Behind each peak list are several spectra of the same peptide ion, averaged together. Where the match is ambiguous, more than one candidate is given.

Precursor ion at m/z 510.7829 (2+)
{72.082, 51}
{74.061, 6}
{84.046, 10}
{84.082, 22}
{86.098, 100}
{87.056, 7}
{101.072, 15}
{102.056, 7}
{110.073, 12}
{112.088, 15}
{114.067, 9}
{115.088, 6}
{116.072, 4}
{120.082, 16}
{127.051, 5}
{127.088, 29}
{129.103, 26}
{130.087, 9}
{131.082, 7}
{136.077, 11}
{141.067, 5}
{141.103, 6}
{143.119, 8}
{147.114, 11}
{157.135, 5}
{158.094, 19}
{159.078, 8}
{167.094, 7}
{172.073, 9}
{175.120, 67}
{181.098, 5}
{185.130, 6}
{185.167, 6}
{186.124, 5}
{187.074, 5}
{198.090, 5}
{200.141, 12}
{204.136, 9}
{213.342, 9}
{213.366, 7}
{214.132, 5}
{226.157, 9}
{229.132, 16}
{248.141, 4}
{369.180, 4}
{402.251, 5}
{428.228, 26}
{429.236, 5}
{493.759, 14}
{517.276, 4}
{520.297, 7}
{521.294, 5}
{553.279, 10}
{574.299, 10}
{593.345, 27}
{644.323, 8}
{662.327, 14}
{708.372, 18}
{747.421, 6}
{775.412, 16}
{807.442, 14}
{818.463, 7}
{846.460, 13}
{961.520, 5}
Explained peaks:
175.12: y(1)+ +R
593.35: y(5)+
708.37: y(6)+ +D
807.44: y(7)+ +V
214.13: b(1)+ +(cam)-R
428.23: b(3)+ +VD
662.33: b(5)+ +FS
775.41: b(6)+ +L
846.46: b(7)+ +A
158.09: y(1)-NH3+
229.13: y(2)-NH3+
644.32: b(5)-H2O+
747.42: a(6)+
818.46: a(7)+
157.14: int. LA-CO
185.13: int. LA
72.08: imm. V
86.10: imm. L/I
112.09: imm. R-NH3
120.08: imm. F
429.24: b(3)+ M+1
Putative IDs:
1) (cam)-RVDFSLAR (almost certain, 99%)
PTMs: carbamidomethylation on the N-terminus; Matched intensity: 54%; Bonds covered: 6 of 7; From protein: AMP nucleosidase (amn, P0AE12); Position in protein: 178-185

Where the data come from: The biological source of the sample is Escherichia coli. For these spectra the fragmentation method was HCD.